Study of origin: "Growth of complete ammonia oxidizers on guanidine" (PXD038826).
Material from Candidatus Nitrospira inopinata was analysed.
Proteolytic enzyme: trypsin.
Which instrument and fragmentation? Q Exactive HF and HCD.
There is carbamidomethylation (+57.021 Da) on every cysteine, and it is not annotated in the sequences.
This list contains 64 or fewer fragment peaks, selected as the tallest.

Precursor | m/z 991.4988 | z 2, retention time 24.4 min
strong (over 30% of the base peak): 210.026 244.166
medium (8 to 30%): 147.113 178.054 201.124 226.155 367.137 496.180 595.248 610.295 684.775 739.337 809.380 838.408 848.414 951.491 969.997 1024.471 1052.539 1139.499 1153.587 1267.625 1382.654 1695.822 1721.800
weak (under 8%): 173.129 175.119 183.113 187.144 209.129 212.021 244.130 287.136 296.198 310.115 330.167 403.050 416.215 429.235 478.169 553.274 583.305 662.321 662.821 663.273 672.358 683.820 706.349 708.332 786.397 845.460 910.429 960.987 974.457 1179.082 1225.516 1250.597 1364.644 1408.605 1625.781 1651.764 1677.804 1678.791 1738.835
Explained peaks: 147.113 -> y1 +K, 244.166 -> y2 +P, 416.215 -> y4 +GD, 553.274 -> y5 +H, 610.295 -> y6 +G, 739.337 -> y7 +E, 838.408 -> y8 +V, 951.491 -> y9 +I, 1052.539 -> y10 +T, 1153.587 -> y11 +T, 1267.625 -> y12 +N, 1382.654 -> y13 +D, 201.124 -> b2 +VT, 429.235 -> b4 +ID, 1738.835 -> b16, 226.155 -> y2-18, 1250.597 -> y12-17, 1364.644 -> y13-18, 1651.764 -> y15-17, 183.113 -> b2-18, 296.198 -> b3-18, 583.305 -> b5-17, 1721.800 -> b16-17, 173.129 -> a2, 287.136 -> internal DK[Carbamyl], 310.115 -> internal HGD, 330.167 -> internal TID, 367.137 -> internal GHGD
ID: VTIDK[Carbamyl]DNTTIVEGHGDPK (confidence 90%)
Modifications: carbamylation on K5; Formula: C83H136N24O32; Error: +3.9 ppm; Explained intensity: 55%; Bonds covered: 14 of 17; Protein match: Chaperonin GroEL (groEL, A0A0S4KTZ1); Taxon: Candidatus Nitrospira